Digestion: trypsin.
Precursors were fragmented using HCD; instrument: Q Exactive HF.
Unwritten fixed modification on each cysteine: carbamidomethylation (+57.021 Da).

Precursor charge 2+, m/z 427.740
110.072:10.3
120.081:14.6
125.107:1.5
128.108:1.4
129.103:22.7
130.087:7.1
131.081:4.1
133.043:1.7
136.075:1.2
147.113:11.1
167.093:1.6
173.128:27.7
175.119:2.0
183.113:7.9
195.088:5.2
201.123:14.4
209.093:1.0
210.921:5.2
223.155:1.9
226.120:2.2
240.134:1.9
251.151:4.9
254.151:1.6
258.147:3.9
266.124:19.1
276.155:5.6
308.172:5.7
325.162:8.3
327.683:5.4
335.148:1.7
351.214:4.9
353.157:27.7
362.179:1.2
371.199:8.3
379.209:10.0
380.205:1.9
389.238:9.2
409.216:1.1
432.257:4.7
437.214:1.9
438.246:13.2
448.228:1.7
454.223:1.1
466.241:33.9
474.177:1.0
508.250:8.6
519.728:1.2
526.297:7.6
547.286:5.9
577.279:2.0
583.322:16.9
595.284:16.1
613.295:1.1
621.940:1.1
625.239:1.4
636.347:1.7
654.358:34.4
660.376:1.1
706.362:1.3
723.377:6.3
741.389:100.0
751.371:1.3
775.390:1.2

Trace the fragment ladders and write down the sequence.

The neutral mass of the precursor (m/z 427.740, 2+) is 853.465 Da.

y series (read from the C-terminus; start 19.018, water plus a proton):
y1 147.113: +128.095 = K
y2 276.155: +129.042 = E
y3 389.238: +113.083 = L/I
y4 526.297: +137.059 = H
y5 583.322: +57.025 = G
y6 654.358: +71.036 = A
y7 741.389: +87.031 = S
What is left from the last y ion to MH+: 113.08 = L/I

b series from the N-terminal end, starting value H+ (1.007):
b2 201.123: +200.116 = tentatively L/I + S, or T + V, order unknown
b(n) 466.241: +265.118 = tentatively H + Q, order unknown
From the last b ion to the whole peptide (MH+, less water): 370.22 = an open gap

Assigned peptide ISAGHIEK, theoretical mass 853.466 Da. These steps cannot tell L from I.

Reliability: confident
Assigned peaks: 741.39: y7, 654.36: y6, 466.24: b5, 353.16: internal-SAGH, 173.13: a2, 129.10: y1-H2O, 266.12: internal-AGH, 583.32: y5, 201.12: b2, 438.25: a5, 147.11: y1, 110.07: imm(H), 379.21: internal-AGHI, 389.24: y3, 371.20: y7^2+, 183.11: b2-H2O, 526.30: y4, 130.09: y1-NH3, 723.38: y7-H2O, 308.17: internal-GHI, 276.16: y2, 327.68: y6^2+, 195.09: internal-GH, 251.15: internal-HI, 258.15: y2-H2O, 223.16: internal-HI-CO, 437.21: internal-GHIE, 448.23: b5-H2O, 636.35: y6-H2O, 167.09: internal-GH-CO, 254.15: b3-H2O